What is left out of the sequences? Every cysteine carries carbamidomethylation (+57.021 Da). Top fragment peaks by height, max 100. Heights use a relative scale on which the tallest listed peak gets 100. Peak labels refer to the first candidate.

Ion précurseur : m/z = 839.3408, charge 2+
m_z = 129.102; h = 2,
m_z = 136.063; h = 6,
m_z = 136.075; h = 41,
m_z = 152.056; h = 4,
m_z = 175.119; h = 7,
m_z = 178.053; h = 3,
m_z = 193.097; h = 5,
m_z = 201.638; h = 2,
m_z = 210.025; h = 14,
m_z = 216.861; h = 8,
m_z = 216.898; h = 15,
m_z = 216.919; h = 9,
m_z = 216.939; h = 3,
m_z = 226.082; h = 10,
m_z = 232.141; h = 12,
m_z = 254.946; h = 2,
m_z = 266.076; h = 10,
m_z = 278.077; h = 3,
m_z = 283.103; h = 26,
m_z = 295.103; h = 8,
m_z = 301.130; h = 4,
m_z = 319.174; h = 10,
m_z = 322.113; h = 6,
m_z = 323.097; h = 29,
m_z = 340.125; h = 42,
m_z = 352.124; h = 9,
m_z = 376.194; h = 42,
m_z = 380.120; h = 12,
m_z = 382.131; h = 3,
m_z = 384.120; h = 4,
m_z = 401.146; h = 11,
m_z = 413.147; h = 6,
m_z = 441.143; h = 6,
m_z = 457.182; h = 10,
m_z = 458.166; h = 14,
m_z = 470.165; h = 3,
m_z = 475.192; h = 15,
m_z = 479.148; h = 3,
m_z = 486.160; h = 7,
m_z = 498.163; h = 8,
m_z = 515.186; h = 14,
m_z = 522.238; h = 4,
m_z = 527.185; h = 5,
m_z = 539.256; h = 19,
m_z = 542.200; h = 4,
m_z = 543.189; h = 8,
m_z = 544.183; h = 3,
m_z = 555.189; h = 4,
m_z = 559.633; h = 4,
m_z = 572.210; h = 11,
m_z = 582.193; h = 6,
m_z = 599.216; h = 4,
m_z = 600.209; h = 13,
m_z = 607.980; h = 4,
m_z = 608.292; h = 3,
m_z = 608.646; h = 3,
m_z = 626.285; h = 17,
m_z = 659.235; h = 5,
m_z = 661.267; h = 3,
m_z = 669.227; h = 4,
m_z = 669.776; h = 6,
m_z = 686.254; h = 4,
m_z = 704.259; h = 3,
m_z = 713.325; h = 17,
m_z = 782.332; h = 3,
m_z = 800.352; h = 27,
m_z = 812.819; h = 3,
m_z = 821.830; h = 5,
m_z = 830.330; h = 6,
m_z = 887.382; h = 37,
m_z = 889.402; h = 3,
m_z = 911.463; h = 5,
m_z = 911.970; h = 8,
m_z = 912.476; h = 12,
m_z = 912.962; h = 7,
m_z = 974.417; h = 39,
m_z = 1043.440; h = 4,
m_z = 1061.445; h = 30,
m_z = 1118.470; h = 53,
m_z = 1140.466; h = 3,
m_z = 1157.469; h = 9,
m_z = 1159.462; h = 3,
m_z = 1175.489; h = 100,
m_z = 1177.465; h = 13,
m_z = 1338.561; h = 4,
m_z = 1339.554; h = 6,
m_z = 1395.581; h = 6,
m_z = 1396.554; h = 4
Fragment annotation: y1 +R 175.119 | y7 887.382 | y8 +S 974.417 | b6 704.259 | b6-H2O 686.254 | parent-H2O^2+ 830.330 | imm. Y 136.075
Putative peptide: ADEQMESMTYSTER (prob. 60%)
Precursor neutral mass: 1676.667 Da

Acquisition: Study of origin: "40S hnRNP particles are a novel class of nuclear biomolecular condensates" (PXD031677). The sample under study is from Homo sapiens. Digestion protease: trypsin.